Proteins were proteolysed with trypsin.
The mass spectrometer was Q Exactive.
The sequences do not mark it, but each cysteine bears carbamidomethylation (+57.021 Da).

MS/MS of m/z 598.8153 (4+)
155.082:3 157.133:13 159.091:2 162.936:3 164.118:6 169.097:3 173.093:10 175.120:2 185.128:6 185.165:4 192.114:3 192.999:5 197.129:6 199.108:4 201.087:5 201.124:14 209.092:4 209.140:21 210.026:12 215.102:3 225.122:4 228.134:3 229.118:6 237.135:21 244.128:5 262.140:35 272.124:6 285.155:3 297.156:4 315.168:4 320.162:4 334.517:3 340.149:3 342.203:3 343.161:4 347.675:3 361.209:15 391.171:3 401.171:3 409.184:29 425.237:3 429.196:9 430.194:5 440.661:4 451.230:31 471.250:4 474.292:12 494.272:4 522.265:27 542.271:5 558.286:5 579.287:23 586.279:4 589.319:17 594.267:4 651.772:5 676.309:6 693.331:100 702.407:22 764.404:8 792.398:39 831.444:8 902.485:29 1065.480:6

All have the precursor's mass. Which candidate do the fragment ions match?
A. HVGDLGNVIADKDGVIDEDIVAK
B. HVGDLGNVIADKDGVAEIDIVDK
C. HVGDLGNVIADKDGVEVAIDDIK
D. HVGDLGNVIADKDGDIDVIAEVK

B. Matched b and y ions by option: 7 for A, 13 for B, 7 for C and 6 for D.

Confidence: confident, 99%
Interpreted peaks:
int(IA-CO) 157.133
int(AE-CO) 173.093
int(IA) 185.128
int(AE) 201.087
int(DL-CO) 201.124
a2 209.140
int(VD) 215.102
int(GVA) 228.134
int(DL) 229.118
b2 237.135
y2-H2O 244.128
y2 262.140
int(VGD) 272.124
int(LGN) 285.155
int(ADK) 315.168
int(IDI) 342.203
int(GDLG) 343.161
y3 361.209
b4-H2O 391.171
b4 409.184
int(AEID) 429.196
int(ADKD) 430.194
y4 474.292
a5 494.272
b5 522.265
b6 579.287
y5 589.319
b7-NH3 676.309
b7 693.331
y6 702.407
a8 764.404
b8 792.398
y7 831.444
y8 902.485